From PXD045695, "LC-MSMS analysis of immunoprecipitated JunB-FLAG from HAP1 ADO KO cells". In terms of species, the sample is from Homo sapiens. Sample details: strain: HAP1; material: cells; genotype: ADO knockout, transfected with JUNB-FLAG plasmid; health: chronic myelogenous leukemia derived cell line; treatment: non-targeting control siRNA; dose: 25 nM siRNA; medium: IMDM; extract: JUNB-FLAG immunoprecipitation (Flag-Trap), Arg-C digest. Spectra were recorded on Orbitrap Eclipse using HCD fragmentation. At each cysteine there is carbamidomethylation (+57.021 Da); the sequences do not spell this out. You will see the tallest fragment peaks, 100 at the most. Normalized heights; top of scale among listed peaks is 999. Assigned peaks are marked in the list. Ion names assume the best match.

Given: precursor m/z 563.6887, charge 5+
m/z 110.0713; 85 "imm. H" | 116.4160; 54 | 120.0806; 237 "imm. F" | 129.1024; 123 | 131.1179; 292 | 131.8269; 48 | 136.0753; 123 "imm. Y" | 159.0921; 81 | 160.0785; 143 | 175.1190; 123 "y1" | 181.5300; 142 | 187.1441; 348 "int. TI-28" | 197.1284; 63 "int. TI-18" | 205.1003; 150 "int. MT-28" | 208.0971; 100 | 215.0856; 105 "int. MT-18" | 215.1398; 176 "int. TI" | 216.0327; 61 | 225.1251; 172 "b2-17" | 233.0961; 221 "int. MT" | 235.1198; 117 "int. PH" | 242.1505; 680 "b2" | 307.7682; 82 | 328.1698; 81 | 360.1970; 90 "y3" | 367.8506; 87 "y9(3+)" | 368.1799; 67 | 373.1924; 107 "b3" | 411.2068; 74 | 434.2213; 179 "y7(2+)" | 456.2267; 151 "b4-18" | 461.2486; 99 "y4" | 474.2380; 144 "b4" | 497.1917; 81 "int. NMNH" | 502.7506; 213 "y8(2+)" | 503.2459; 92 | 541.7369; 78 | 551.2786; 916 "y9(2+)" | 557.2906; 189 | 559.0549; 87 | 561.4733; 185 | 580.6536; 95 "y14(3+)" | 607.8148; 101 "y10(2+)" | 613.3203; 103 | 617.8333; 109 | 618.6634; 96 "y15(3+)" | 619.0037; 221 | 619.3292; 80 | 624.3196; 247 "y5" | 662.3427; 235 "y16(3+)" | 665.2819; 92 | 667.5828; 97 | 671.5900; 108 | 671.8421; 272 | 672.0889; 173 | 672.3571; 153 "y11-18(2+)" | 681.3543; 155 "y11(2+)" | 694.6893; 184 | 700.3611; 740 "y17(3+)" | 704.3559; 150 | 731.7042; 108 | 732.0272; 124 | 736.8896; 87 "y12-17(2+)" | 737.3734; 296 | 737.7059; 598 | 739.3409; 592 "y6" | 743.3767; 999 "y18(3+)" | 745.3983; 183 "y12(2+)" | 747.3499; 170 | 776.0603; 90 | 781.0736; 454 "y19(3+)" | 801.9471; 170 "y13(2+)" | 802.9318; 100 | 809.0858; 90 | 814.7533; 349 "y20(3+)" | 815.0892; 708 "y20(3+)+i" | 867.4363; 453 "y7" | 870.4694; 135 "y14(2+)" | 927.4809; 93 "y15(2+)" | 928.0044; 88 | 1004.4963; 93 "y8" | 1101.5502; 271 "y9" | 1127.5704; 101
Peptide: LQMTIENMNHLKFIPHKDYTANR (99%)
Modifications: none
Chemical formula: C124H196N36O35S2
Matched intensity: 67%
Cleavages seen: 20 of 22
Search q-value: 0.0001
Protein's organism: Homo sapiens
Precursor neutral mass: 2813.407 Da
Order taken from the database: L1-Q2, A21-N22